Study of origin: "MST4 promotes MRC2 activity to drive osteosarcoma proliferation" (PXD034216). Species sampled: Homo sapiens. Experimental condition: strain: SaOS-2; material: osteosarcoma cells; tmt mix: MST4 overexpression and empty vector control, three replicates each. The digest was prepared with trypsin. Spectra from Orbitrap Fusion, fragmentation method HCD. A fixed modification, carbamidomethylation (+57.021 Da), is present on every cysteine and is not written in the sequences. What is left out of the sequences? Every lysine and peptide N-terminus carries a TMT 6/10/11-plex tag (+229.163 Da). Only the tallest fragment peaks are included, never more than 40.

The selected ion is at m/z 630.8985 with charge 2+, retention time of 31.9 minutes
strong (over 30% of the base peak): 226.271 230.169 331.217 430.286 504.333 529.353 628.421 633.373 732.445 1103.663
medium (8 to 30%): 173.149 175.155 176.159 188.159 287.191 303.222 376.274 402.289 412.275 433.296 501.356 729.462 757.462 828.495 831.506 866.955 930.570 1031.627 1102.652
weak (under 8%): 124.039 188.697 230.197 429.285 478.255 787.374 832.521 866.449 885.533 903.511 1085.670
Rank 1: TVVVEAGK
Match confidence: firm, 99%
PTMs: only the fixed ones
Chemical formula: C51[13C]8H103N11[15N]2O16
Matched intensity: 71%
Bonds covered: 7 of 7
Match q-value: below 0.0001
Protein match: TOX high mobility group box family member 4 (TOX4, O94842)
Organism: Homo sapiens
Fragment annotation: y1 at 376.27, y2 at 433.30, y3 at 504.33, y4 at 633.37, y5 at 732.45, y6 at 831.51, y7 at 930.57, b1 at 331.22, b2 at 430.29, b3 at 529.35, b4 at 628.42, b5 at 757.46, b6 at 828.50, b7 at 885.53, b2-H2O at 412.28, a1 at 303.22, a2 at 402.29, a3 at 501.36, whole tag at 230.17